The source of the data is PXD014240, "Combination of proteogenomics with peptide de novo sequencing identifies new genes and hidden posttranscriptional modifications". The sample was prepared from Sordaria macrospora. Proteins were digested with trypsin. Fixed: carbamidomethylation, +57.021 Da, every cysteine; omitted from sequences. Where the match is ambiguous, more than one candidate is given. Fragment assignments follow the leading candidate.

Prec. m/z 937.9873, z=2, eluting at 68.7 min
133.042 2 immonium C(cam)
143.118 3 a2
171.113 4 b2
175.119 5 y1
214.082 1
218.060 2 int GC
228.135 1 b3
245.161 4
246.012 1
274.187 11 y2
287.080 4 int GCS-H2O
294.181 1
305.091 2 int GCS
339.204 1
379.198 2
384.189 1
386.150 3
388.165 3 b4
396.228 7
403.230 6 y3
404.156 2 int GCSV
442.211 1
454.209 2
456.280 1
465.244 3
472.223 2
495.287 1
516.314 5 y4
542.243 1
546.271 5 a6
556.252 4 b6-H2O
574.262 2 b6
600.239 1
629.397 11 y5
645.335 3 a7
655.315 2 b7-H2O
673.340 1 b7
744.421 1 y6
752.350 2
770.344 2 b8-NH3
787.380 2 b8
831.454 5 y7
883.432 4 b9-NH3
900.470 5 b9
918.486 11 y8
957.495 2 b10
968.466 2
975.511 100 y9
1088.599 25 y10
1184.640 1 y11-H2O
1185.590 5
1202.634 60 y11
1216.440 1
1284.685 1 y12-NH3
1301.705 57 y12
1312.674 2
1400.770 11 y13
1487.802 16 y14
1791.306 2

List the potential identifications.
{"GIGCSVVNIGSSDIIEVR": "99%"}

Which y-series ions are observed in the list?
y1, y2, y3, y4, y5, y6, y7, y8, y9, y10, y11, y12, y13 and y14.

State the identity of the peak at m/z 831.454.
The peak at m/z 831.454 is assigned to y7, which represents the last 7 residues (SDIIEVR), charge 1+.